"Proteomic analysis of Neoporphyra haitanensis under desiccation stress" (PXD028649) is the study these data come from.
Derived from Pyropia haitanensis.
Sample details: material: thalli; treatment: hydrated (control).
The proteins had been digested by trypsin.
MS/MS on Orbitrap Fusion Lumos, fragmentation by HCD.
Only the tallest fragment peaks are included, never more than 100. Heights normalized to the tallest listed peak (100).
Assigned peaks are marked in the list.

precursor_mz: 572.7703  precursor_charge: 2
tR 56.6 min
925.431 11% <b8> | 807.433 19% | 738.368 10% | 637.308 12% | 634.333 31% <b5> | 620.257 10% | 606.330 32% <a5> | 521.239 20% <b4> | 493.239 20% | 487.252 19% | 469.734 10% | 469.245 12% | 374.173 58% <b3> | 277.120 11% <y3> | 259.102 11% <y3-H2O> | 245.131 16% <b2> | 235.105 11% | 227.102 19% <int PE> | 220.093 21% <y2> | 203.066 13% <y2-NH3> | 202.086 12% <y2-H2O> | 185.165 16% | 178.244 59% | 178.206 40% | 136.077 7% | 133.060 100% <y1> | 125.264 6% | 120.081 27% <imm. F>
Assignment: FPEFIFSGSN
Certainty: 99%
Formula: C55H73N11O16
Calculated mass: 1143.5237 Da
Precursor mass error: +2.1 ppm
Bonds covered: 7 of 9
Order not fixed by the main ion series: F1-P2, F6-S7